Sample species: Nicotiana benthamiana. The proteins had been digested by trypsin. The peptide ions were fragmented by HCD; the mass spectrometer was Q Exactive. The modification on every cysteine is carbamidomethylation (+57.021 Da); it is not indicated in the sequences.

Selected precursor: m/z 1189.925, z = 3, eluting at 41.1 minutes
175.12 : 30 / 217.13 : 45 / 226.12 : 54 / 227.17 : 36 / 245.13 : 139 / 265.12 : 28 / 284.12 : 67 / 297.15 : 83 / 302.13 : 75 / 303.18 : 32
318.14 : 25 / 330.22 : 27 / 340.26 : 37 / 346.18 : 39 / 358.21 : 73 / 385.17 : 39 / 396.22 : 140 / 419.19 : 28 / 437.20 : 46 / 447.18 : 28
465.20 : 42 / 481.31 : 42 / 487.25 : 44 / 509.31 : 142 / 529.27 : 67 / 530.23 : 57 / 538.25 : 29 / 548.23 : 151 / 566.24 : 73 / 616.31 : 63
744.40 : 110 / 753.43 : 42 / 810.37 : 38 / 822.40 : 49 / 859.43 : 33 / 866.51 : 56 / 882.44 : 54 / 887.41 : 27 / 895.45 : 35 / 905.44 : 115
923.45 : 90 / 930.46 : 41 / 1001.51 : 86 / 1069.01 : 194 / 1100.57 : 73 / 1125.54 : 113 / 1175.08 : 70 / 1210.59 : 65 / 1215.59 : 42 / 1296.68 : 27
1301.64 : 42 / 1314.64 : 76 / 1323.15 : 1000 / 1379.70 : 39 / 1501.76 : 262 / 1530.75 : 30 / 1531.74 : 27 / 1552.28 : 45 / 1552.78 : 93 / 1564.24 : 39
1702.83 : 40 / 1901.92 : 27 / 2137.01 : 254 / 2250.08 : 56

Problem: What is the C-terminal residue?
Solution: R = arginine.

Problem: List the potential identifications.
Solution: ETAYTPFIPQAVLPSSYTASEVDVAADKSPEQR
P(correct): 99%

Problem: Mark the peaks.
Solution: y1 at 175.12; internal PF-CO at 217.13; internal PQ at 226.12; internal PF at 245.13; internal YT at 265.12; b3-H2O at 284.12; internal PQA at 297.15; b3 at 302.13; y2 at 303.18; internal TPF at 346.18; internal PFI at 358.21; internal PQAV at 396.22; a4 at 437.20; b4-H2O at 447.18; b4 at 465.20; internal PQAVL at 509.31; y4 at 529.27; a5 at 538.25; b5-H2O at 548.23; b5 at 566.24; y5 at 616.31; y6 at 744.40; b7 at 810.37; y7 at 859.43; a8 at 895.45; b8-H2O at 905.44; b8 at 923.45; y8 at 930.46; y9 at 1001.51; y20^2 at 1069.01; y10 at 1100.57; y21^2 at 1125.54; y22^2 at 1175.08; y23^2 at 1210.59; y11 at 1215.59; b12-NH3 at 1301.64; y25^2 at 1323.15; y26^2 at 1379.70; y28^2 at 1501.76; y14 at 1530.75; y29^2 at 1552.28; y29^2 M+1 at 1552.78; y16 at 1702.83; y20 at 2137.01; y21 at 2250.08

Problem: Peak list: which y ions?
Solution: y1, y2, y4, y5, y6, y7, y8, y9, y10, y11, y14, y16, y20, y21, y22, y23, y25, y26, y28 and y29.